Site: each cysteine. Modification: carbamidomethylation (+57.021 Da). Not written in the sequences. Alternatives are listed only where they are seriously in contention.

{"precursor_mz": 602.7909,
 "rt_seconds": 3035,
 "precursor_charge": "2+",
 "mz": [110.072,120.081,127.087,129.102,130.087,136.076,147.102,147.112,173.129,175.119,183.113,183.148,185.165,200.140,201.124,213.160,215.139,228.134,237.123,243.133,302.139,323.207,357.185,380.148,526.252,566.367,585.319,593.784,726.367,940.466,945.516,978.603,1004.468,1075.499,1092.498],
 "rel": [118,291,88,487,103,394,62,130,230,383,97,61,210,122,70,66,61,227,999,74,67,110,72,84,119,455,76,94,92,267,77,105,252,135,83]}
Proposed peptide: TYDVSITYDK, firm, 99%
Formula: C54H81N11O20
Mass error: +1.1 ppm
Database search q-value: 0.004
Order not shown by the fragments: T1-Y2, S5-I6, T7-D9
Fragment annotation: 129.10 (y1-H2O) | 130.09 (y1-NH3) | 136.08 (imm Y) | 147.11 (y1) | 237.12 (a2) | 380.15 (b3) | 526.25 (y4) | 593.78 (parent-H2O^2) | 726.37 (y6) | 940.47 (y8)

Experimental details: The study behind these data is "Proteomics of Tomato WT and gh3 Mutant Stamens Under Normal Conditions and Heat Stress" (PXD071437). Sample source (organism): Solanum lycopersicum. The sample: strain: Micro-Tom; material: stamens from 10 mm floral buds. The proteins had been digested by trypsin. The spectra were recorded on Q Exactive.